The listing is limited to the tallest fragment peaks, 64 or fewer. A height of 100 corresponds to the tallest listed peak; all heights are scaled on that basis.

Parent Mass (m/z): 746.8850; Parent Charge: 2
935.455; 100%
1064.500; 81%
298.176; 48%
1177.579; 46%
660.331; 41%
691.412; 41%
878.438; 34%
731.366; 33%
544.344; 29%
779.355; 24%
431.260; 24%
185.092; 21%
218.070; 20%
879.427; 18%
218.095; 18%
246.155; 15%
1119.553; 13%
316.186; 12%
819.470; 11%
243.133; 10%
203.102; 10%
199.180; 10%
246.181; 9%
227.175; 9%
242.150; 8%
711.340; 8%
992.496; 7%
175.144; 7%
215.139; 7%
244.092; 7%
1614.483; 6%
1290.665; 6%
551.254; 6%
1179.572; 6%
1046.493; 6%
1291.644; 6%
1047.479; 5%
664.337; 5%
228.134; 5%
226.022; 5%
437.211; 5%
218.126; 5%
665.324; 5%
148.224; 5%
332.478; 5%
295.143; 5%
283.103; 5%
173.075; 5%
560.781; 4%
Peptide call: TTLLEGFAGVEEAR (confident)
PTMs: none
Formula: C65H105N17O23
Calculated monoisotopic mass: 1491.7569 Da
Bond coverage: 8 of 13
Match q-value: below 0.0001
From protein: Nuclear pore complex protein Nup214 (NUP214, P35658)
Species: Homo sapiens
Neutral mass: 1491.755 Da
Peak annotations:
935.455; 100% = y9
1064.500; 81% = y10
298.176; 48% = b3-H2O
1177.579; 46% = y11
660.331; 41% = y6
691.412; 41% = ?
878.438; 34% = y8
731.366; 33% = y7
544.344; 29% = ?
779.355; 24% = ?
431.260; 24% = ?
185.092; 21% = b2-H2O
218.070; 20% = ?
879.427; 18% = ?
218.095; 18% = ?
246.155; 15% = y2
1119.553; 13% = ?
316.186; 12% = b3
819.470; 11% = ?
243.133; 10% = LE internal
203.102; 10% = b2
199.180; 10% = LL-CO internal
246.181; 9% = ?
227.175; 9% = LL internal
242.150; 8% = ?
711.340; 8% = ?
992.496; 7% = ?
175.144; 7% = ?
215.139; 7% = TL internal
244.092; 7% = ?
1614.483; 6% = ?
1290.665; 6% = y12
551.254; 6% = ?
1179.572; 6% = ?
1046.493; 6% = y10-H2O
1291.644; 6% = ?
1047.479; 5% = y10-NH3
664.337; 5% = ?
228.134; 5% = AGV internal
226.022; 5% = ?
437.211; 5% = ?
218.126; 5% = ?
665.324; 5% = ?
148.224; 5% = ?
332.478; 5% = ?
295.143; 5% = ?
283.103; 5% = ?
173.075; 5% = ?
560.781; 4% = ?

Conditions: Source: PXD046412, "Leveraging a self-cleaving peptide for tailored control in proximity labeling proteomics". The sample originates from Homo sapiens. Experimental condition: material: cells; extract: streptavidin pull-down of biotinylated proteins. Digestion of the proteins employed trypsin. Instrument: Q Exactive HF. Fragment peaks have been charge-reduced to 1+ wherever their charge could be determined.